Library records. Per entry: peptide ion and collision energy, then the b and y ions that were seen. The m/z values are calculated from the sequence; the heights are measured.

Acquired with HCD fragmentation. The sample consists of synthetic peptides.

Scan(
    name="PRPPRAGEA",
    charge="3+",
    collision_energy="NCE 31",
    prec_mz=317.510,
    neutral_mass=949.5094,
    mz=[127.584, 254.161, 302.688, 338.206, 351.214, 366.717, 427.236, 431.238, 503.257, 600.310, 697.363],
    ab=[5, 79, 39, 10, 7, 100, 5, 42, 3, 5, 4],
    label=["b2^2+", "b2", "b5^2+", "b6^2+", "b3", "b7^2+", "y8^2+", "b8^2+", "y5", "y6", "y7"]
)

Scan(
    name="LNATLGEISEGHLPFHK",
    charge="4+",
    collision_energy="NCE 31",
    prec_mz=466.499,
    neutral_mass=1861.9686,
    mz=[147.113, 228.134, 284.172, 299.171, 389.722, 400.219, 418.232, 431.240, 482.754, 513.303, 526.270, 528.293, 570.325, 582.812, 641.377, 647.333, 675.844, 699.367, 732.386, 778.436, 835.457, 964.500, 1051.532],
    ab=[17, 20, 17, 14, 9, 21, 19, 3, 18, 4, 100, 48, 4, 30, 17, 3, 12, 13, 2, 3, 14, 3, 9],
    label=["y1", "b2", "y2", "b3", "y6^2+", "b4", "y7^2+", "y3", "y8^2+", "b5", "y9^2+", "y4", "b6", "y10^2+", "y5", "y11^2+", "y12^2+", "b7", "y13^2+", "y6", "y7", "y8", "y9"]
)

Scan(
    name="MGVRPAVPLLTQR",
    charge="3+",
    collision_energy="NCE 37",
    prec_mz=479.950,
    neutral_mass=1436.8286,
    mz=[175.119, 189.069, 271.149, 288.138, 303.178, 306.668, 356.202, 364.227, 404.225, 404.729, 444.239, 517.309, 541.292, 612.329, 625.391, 630.393, 653.901, 711.397, 727.446, 921.534, 994.604],
    ab=[24, 3, 2, 2, 8, 5, 2, 12, 38, 2, 21, 100, 3, 64, 1, 57, 15, 74, 58, 6, 3],
    label=["y1", "b2", "b5^2+", "b3", "y2", "b6^2+", "b7^2+", "y6^2+", "y3", "b8^2+", "b4", "y4", "b5", "b6", "y11^2+", "y5", "y12^2+", "b7", "y6", "b9", "y9"]
)

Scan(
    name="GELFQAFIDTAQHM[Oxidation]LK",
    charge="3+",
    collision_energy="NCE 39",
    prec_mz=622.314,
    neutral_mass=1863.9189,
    mz=[147.113, 187.071, 260.197, 300.155, 372.197, 407.232, 422.721, 447.224, 480.234, 536.776, 544.291, 610.311, 645.829, 646.320, 672.350, 743.387, 844.435, 959.461, 1072.546, 1219.614, 1290.651],
    ab=[11, 100, 8, 29, 3, 22, 8, 3, 4, 7, 33, 3, 3, 3, 10, 16, 28, 43, 20, 11, 9],
    label=["y1", "b2", "y2", "b3", "y6^2+", "y3", "y7^2+", "b4", "y8^2+", "y9^2+", "y4", "y10^2+", "y11^2+", "b6", "y5", "y6", "y7", "y8", "y9", "y10", "y11"]
)

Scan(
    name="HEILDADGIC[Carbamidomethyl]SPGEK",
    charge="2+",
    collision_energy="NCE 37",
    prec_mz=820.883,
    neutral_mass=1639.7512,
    mz=[147.113, 267.109, 276.155, 333.177, 380.193, 426.198, 430.230, 493.277, 517.262, 608.304, 677.292, 679.341, 790.376, 794.368, 847.398, 851.389, 962.425, 964.473, 1033.462, 1124.504, 1148.489, 1211.536, 1261.573, 1374.657, 1503.700],
    ab=[8, 100, 6, 13, 33, 3, 92, 8, 27, 10, 21, 4, 3, 7, 19, 13, 6, 6, 12, 1, 8, 2, 7, 8, 3],
    label=["y1", "b2", "y2", "y3", "b3", "b8^2+", "y4", "b4", "y5", "b5", "y6", "b6", "y7", "b7", "y8", "b8", "y9", "b9", "y10", "b10", "y11", "b11", "y12", "y13", "y14"]
)

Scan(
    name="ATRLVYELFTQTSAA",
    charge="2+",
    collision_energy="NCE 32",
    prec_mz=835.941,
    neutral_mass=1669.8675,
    mz=[161.092, 248.124, 329.193, 349.172, 417.229, 442.277, 473.771, 477.230, 541.346, 547.306, 578.278, 597.830, 661.859, 704.409, 712.383, 833.452, 946.536, 1093.604, 1194.652, 1322.710, 1423.758, 1510.790],
    ab=[24, 9, 8, 10, 10, 7, 21, 5, 33, 8, 3, 19, 3, 23, 9, 81, 100, 93, 40, 26, 7, 2],
    label=["y2", "y3", "b3", "y4", "b7^2+", "b4", "b8^2+", "y5", "b5", "b9^2+", "y6", "b10^2+", "b11^2+", "b6", "b12^2+", "b7", "b8", "b9", "b10", "b11", "b12", "b13"]
)

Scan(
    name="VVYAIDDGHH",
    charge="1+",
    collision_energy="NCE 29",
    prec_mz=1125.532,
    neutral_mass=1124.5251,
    mz=[156.077, 199.144, 293.136, 350.157, 362.207, 433.245, 465.184, 546.329, 580.211, 661.356, 693.295, 764.332, 776.383, 833.404, 927.396, 970.463, 1026.464],
    ab=[38, 7, 28, 63, 19, 36, 53, 14, 57, 4, 25, 25, 8, 17, 31, 100, 5],
    label=["y1", "b2", "y2", "y3", "b3", "b4", "y4", "b5", "y5", "b6", "y6", "y7", "b7", "b8", "y8", "b9", "y9"]
)